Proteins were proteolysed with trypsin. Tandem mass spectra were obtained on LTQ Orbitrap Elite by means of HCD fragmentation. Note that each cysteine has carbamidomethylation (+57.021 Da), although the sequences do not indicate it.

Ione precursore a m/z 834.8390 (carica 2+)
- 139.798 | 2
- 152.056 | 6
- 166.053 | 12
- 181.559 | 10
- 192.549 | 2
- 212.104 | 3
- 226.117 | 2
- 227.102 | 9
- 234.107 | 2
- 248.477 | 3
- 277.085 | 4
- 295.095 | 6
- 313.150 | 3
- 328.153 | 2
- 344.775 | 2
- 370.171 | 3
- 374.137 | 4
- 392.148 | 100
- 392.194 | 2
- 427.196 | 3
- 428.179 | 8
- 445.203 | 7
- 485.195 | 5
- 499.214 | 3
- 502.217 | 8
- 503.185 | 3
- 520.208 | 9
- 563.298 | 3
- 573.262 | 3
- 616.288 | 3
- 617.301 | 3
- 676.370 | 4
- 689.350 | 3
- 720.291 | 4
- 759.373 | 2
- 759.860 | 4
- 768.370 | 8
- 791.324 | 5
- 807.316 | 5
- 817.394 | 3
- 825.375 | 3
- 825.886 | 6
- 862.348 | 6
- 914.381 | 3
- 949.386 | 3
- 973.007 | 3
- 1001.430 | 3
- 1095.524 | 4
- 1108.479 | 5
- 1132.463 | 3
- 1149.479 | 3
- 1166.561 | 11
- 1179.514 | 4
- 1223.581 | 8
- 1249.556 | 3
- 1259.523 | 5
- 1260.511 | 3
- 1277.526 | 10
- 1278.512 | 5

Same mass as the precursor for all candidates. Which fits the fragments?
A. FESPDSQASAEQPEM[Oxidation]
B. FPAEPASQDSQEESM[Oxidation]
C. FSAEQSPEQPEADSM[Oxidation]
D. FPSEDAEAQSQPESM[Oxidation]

A. b and y ions matched: 11 for A, 2 for B, 1 for C and 1 for D.

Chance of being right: 0.99
Annotated peaks: [(166.053, "y1"), (226.117, "internal-QP"), (227.102, "internal-PE"), (277.085, "y2-18"), (295.095, "y2"), (374.137, "y3-18"), (392.148, "y3"), (428.179, "internal-PDSQ"), (499.214, "internal-PDSQA"), (503.185, "y4-17"), (520.208, "y4"), (720.291, "y6"), (791.324, "b7"), (807.316, "y7"), (862.348, "b8"), (949.386, "b9"), (1149.479, "b11"), (1259.523, "b12-18"), (1260.511, "b12-17"), (1277.526, "b12")]